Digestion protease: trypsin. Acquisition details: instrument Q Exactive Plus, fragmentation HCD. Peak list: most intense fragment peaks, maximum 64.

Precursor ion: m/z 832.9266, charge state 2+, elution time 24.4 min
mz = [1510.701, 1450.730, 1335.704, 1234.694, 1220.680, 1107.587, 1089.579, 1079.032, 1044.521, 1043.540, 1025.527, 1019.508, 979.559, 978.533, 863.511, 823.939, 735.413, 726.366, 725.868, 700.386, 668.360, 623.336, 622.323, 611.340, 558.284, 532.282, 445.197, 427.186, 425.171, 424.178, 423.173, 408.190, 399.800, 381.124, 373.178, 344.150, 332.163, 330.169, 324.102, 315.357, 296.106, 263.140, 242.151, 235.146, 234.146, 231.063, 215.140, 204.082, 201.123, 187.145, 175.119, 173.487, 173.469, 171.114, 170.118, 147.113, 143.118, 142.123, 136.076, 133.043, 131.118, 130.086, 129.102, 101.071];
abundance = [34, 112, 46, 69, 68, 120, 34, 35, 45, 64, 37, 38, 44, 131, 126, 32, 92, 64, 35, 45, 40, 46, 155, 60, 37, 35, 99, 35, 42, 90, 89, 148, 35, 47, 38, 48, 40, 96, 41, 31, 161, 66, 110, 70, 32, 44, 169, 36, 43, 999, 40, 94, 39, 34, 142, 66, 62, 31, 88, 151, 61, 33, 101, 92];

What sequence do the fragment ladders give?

With m/z 832.9266 and charge 2+, the precursor has a neutral mass of 1663.839 Da.

y series, C-terminal residue first, counted from water plus a proton (19.018):
y1 147.113: +128.095 = K
y3 408.190: +261.077 = maybe C(+57.02) + T, or M(+15.99) + N; order not shown
y? 622.323: +214.133 = maybe L/I + T; order not shown
y? 735.413: +113.090 = L/I
y? 863.511: +128.098 = K
y? 978.533: +115.022 = D
y? 1107.587: +129.054 = E
y? 1220.680: +113.093 = L/I
y? 1335.704: +115.024 = D
y? 1450.730: +115.026 = D
Final y -> MH+: 214.12 = maybe L/I + T; order not shown

b ions in order from the N-terminus, measured from a proton (1.007):
b2 215.140: +214.133 = maybe L/I + T; order not shown
b3 330.169: +115.029 = D
b4 445.197: +115.028 = D
b5 558.284: +113.087 = L/I
b? 1043.540: +485.256 = a gap, not read here

What the steps support is {214.133}DDLEDKL{214.133}{261.077}K; they leave the rest open. Read L as L or I.

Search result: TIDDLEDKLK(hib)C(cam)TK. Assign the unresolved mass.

214.133: TI, 214.132 by calculation
214.133: K(hib), 214.132 by calculation
261.077: C(cam)T, 261.078 by calculation
Total: 1663.834 Da calculated, 1663.839 Da from the precursor.

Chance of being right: 90%
Marked peaks: y1 = 147.113, y3 = 408.190, y4 = 622.323, y5 = 735.413, y6 = 863.511, y7 = 978.533, y8 = 1107.587, y9 = 1220.680, y10 = 1335.704, y10(2+) = 668.360, y11 = 1450.730, y11(2+) = 725.868, b2 = 215.140, b3 = 330.169, b4 = 445.197, b5 = 558.284, b9 = 1043.540, y1-18 = 129.102, y1-17 = 130.086, y8-18 = 1089.579, b4-18 = 427.186, b9-18 = 1025.527, a2 = 187.145, precursor-18(2+) = 823.939, internal DD = 231.063, internal IDD = 344.150, internal EDK = 373.178, imm C(cam) = 133.043